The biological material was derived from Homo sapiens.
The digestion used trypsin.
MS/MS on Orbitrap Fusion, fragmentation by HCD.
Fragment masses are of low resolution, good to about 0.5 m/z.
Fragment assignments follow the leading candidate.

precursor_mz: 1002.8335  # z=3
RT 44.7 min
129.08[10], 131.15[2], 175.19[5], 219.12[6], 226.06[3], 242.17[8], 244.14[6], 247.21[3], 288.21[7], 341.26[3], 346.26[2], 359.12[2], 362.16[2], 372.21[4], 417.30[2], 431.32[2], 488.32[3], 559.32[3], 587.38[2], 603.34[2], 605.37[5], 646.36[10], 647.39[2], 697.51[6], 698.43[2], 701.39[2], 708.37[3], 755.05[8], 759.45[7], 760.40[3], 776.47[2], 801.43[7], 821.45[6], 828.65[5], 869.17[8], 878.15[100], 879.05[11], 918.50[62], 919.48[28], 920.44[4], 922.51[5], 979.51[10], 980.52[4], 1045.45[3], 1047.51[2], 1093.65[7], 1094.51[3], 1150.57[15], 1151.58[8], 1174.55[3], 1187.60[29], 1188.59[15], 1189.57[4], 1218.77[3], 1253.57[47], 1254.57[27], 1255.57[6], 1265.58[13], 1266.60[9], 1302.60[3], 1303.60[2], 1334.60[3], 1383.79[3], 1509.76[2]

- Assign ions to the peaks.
  346.26 y3; 288.21 y5++; 801.43 y7; 1045.45 y9; 1174.55 y10; 1302.60 y11; 1093.65 y19++; 1150.57 y20++; 1218.77 y21++; 242.17 b2; 341.26 b3; 708.37 b6; 821.45 b7; 918.50 b8; 1047.51 b9; 129.08 y1-H2O; 1265.58 b22-NH3++; 919.48 b8 isotope; 1303.60 y11 isotope

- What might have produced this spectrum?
  LQVTEHLPEKIESSLQEDEPENDAKK [99%]